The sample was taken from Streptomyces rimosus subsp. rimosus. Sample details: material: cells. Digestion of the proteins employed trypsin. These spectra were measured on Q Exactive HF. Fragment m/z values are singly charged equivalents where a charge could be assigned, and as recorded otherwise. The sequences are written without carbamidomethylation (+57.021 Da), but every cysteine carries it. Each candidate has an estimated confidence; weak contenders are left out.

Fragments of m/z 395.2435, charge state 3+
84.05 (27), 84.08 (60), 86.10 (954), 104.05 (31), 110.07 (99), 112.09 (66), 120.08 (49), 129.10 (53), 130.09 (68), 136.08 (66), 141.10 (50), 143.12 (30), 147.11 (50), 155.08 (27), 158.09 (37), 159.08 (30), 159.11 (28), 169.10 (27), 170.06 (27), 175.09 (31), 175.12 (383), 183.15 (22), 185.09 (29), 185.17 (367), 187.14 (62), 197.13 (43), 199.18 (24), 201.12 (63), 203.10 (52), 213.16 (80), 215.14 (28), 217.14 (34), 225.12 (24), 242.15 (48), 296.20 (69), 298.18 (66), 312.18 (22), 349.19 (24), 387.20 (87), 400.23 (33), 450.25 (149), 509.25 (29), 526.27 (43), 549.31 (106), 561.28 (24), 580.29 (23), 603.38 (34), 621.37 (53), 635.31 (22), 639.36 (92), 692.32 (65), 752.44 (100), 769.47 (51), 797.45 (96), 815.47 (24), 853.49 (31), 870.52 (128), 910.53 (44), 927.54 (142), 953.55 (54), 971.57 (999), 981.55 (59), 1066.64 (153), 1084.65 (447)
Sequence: VLTTLLRPDR
Confidence in the match: 99%
Monoisotopic mass: 1182.7085 Da
Error: +0.2 ppm
Protein match: Daunorubicin/doxorubicin resistance ATP-binding protein DrrA (drrA5, A0ABY3YZU4)
Protein's organism: Streptomyces rimosus
Precursor neutral mass: 1182.709 Da
Order not shown by the fragments: L5-R7, P8-D9
What each peak is:
971.57: y8
86.10: L/I immonium
1084.65: y9
175.12: y1
185.17: a2
1066.64: y9-H2O
870.52: y7
752.44: y6-NH3
639.36: y5-NH3
387.20: y3
213.16: b2
296.20: b3-H2O
112.09: R-NH3 immonium
187.14: int(LT-CO)
953.55: y8-H2O
203.10: int(TT)
769.47: y6
197.13: int(LT-H2O)
526.27: y4-NH3
158.09: y1-NH3
853.49: y7-NH3
185.09: int(TT-H2O)
215.14: int(LT)